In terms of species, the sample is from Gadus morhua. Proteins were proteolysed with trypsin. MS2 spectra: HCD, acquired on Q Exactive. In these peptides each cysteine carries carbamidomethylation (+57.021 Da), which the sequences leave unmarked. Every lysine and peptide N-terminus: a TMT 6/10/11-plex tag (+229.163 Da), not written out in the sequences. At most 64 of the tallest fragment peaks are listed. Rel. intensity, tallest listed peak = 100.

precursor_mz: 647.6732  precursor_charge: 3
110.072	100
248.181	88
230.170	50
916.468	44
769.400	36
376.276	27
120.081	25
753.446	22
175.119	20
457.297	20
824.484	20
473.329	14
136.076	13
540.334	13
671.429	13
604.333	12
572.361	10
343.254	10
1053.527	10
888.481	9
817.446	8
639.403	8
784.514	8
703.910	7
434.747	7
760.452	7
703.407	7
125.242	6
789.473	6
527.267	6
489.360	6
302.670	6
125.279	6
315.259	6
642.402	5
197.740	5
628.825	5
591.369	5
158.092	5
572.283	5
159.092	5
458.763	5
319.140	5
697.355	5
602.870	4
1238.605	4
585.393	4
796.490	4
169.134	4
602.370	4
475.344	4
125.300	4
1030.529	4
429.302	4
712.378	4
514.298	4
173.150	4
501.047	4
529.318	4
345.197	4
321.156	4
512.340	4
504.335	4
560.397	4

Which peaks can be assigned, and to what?
| m/z | ion |
|---|---|
| 110.072 | immonium H |
| 120.081 | immonium F |
| 136.076 | immonium Y |
| 158.092 | y1-NH3 |
| 175.119 | y1 |
| 230.170 | cleaved tag |
| 315.259 | a1 |
| 319.140 | internal-GFN |
| 321.156 | y2-NH3 |
| 343.254 | b1 |
| 429.302 | a2 |
| 457.297 | b2 |
| 527.267 | y8++ |
| 540.334 | b3-CH4SO |
| 604.333 | b3 |
| 639.403 | b4-CH4SO |
| 703.407 | b4 |
| 712.378 | y5 |
| 753.446 | b5-CH4SO |
| 769.400 | y6 |
| 817.446 | b5 |
| 824.484 | b6-CH4SO |
| 888.481 | b6 |
| 916.468 | y7 |
| 1053.527 | y8 |
| 1238.605 | y10 |

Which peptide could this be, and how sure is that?
INM[Oxidation]VNAHFGFNLYR (99%)

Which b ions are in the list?
b1, b2, b3, b4, b5 and b6.